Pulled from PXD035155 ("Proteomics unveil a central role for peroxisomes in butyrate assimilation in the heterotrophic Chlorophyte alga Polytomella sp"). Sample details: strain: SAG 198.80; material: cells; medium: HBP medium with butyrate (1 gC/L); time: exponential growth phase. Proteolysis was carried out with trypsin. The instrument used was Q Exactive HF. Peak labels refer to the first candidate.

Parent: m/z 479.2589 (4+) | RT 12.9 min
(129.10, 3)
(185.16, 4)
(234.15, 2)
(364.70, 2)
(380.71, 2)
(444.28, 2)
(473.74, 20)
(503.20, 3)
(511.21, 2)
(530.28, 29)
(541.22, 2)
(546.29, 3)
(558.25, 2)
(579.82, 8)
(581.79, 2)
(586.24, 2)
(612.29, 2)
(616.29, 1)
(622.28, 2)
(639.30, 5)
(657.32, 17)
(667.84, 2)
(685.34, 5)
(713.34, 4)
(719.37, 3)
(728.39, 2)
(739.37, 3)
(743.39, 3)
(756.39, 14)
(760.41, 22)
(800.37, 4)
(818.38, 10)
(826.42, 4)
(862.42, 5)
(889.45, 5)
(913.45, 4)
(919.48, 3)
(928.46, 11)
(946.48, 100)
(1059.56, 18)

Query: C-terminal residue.
The residue is lysine (K).

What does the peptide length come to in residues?
A total of 17 residues.

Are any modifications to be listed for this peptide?
Yes, report carbamidomethylation on C12.

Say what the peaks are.
234.15 = y2, 444.28 = y4, 760.41 = y6, 380.71 = y6 2+, 889.45 = y7, 946.48 = y8, 473.74 = y8 2+, 1059.56 = y9, 530.28 = y9 2+, 579.82 = y10 2+, 657.32 = b6, 756.39 = b7, 129.10 = y1-H2O, 743.39 = y6-NH3, 928.46 = y8-H2O, 639.30 = b6-H2O, 739.37 = b7-NH3, 728.39 = a7, 503.20 = int(GEC[Carbamidomethyl]R)

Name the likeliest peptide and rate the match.
VKEGDQVVIGEC[Carbamidomethyl]RPLSK
ID confidence: very high
Alternatives: n/a

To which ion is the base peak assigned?
The ion y8 gives the peak at m/z 946.48; it corresponds to the last 8 residues (GECRPLSK), charge 1+.

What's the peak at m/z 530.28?
The ion at m/z 530.28 is y9 2+, corresponding to the last 9 residues (IGECRPLSK), charge 2+.

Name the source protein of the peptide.
Small ribosomal subunit protein uS17 N-terminal domain-containing protein (PPAR00522_LOCUS7061, A0A7S0UW42, Polytomella parva), residues 117 to 133.